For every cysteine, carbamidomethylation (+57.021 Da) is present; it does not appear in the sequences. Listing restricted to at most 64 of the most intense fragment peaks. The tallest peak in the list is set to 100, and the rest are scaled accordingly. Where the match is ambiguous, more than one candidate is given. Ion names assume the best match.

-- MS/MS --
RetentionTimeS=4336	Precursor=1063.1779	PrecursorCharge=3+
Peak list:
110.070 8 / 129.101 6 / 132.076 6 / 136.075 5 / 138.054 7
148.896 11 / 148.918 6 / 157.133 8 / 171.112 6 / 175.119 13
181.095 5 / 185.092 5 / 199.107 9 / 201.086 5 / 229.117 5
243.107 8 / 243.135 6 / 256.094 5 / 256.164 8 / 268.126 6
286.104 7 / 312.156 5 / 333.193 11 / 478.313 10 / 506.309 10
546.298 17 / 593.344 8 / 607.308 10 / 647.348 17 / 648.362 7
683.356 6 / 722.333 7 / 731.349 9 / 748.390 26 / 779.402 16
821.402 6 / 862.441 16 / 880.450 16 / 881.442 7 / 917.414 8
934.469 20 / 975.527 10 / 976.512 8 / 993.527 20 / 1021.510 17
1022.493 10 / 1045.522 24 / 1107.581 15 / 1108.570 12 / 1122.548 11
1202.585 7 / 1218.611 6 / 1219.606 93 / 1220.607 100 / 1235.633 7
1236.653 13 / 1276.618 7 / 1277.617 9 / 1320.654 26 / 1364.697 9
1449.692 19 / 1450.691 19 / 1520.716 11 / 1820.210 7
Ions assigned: 175.119 = y1 +R | 546.298 = y5 | 647.348 = y6 +T | 748.390 = y7 +T | 934.469 = y8 +W | 1021.510 = y9 +S | 1122.548 = y10 +T | 1219.606 = y11 +P | 1320.654 = y12 +T | 1449.692 = y13 +E | 1520.716 = y14 +A | 256.164 = b3 +AIA | 506.309 = b5 +IH | 593.344 = b6 +S | 779.402 = b8 +AD | 880.450 = b9 +T | 993.527 = b10 +L | 1107.581 = b11 +N | 1235.633 = b12 +Q | 1364.697 = b13 +E | 1202.585 = y11-NH3 | 862.441 = b9-H2O | 975.527 = b10-H2O | 1218.611 = b12-NH3 | 157.133 = a2 | 478.313 = a5 | 171.112 = int TP-CO | 181.095 = int TP-H2O | 199.107 = int TP | 201.086 = int AE | 243.107 = int NQ | 110.070 = imm. H | 1220.607 = y11 isotope | 1450.691 = y13 isotope
Potential peptides:
- AIAIHSADTLNQETDSAETPTSWTTGSNLR	99%
PTMs: none
Chemical formula: C133H211N39O52
Error: +1.7 ppm
Explained intensity: 71%
Cleavages seen: 20 of 29
Protein match: AP2 domain transcription factor AP2XII-5 (AP2XII5, A0A125YTS8)
Protein's organism: Toxoplasma gondii
Order not shown by the fragments: A1-A3, I4-H5, A7-D8, T14-S16, G26-L29

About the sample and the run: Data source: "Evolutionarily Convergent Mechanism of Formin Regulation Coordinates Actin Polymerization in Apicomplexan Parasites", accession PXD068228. The sample originates from Toxoplasma gondii ME49. Sample details: strain: ME49; extract: in-gel tryptic digest. Proteolysis: trypsin. The instrument used was Orbitrap Eclipse.